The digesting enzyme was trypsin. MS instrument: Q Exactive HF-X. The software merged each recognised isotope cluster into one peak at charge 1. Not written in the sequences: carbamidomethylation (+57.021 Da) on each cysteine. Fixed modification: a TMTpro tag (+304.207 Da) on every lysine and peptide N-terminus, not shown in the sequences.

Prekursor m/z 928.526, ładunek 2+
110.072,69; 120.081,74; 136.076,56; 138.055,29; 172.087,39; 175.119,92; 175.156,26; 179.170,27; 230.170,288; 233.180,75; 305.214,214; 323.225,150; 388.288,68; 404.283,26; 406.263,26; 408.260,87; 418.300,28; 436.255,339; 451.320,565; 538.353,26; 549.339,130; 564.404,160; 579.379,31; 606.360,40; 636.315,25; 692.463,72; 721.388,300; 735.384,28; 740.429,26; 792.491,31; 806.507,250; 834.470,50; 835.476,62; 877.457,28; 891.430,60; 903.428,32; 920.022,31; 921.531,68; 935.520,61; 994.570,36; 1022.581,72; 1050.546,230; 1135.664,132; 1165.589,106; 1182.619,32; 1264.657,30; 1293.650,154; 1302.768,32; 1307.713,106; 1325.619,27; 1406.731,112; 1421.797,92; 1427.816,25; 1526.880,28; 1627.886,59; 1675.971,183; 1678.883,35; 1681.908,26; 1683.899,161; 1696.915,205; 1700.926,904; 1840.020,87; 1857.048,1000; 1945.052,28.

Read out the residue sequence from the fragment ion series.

Neutral precursor mass: 1855.037 Da, from m/z 928.526 at charge 2+.

y series, read from the C-terminus, starting from water plus a proton (19.018):
y1 451.320: +432.302 = K(+304.21)
y2 564.404: +113.084 = L/I
y3 692.463: +128.059 = Q
y4 806.507: +114.044 = N
y5 921.531: +115.024 = D
y6 1022.581: +101.050 = T
y7 1135.664: +113.083 = L/I
y9 1307.713: +172.049 = tentatively D + G, order unknown
From the final y ion to the full peptide (MH+): 548.33 = tentatively F + P, or L/I + M, after taking off the terminal +304.21, order unknown

From a start of one proton (1.007), the b ions read from the N-terminal end:
b1 436.255: +435.248 = M with the terminal +304.21
b2 549.339: +113.084 = L/I
b3 606.360: +57.021 = G
b4 721.388: +115.028 = D
b5 834.470: +113.082 = L/I
b6 935.520: +101.050 = T
b7 1050.546: +115.026 = D

The matching sequence is MLGDLTDNQLK, which has a calculated mass of 1855.037 Da. Telling L from I takes more than these masses.

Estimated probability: 0.99
Fragment ions:
whole tag 305.21
a1 408.26
b1 436.26
y1 451.32
b2 549.34
y2 564.40
b3 606.36
y3 692.46
b4 721.39
y4 806.51
b5 834.47
y5 921.53
b6 935.52
y6 1022.58
b7 1050.55
y7 1135.66
y9 1307.71